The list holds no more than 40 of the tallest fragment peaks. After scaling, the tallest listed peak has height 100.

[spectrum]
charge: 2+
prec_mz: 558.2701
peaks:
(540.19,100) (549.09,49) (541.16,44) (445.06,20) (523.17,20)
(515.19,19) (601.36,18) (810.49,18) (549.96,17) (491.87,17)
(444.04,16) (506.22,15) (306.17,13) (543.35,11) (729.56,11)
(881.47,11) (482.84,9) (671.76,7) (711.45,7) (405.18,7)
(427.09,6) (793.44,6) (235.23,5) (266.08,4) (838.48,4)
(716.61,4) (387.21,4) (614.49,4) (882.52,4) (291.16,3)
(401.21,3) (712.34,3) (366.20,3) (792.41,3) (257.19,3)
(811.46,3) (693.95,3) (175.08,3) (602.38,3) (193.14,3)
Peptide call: NTNANPVVATD (confidence 0.99)
Elemental formula: C45H74N14O19 | Theoretical neutral mass: 1114.5255 Da | Mass error: +0.2 ppm | Backbone bonds with an ion: 5 of 10 | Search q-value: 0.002 | From protein: SWI/SNF global transcription activator complex subunit SWP82 (SWP82, P43554) | Position in protein: 593-603 | Organism: Saccharomyces cerevisiae | Specificity: one end was not made by the enzyme
Assignments: y2 235.23, y3 306.17, y4 405.18, y6 601.36, b4 401.21, b5 515.19, b7 711.45, b8 810.49, b9 881.47, y4-H2O 387.21, b8-H2O 792.41, b8-NH3 793.44, prec-H2O++ 549.09, y6 13C 602.38, b7 13C 712.34, b8 13C 811.46

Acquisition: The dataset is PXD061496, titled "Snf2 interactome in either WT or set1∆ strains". Origin (species): Saccharomyces cerevisiae. Protease used: trypsin. Instrument: Orbitrap Fusion. MS2 resolution: low (0.5 m/z tolerance).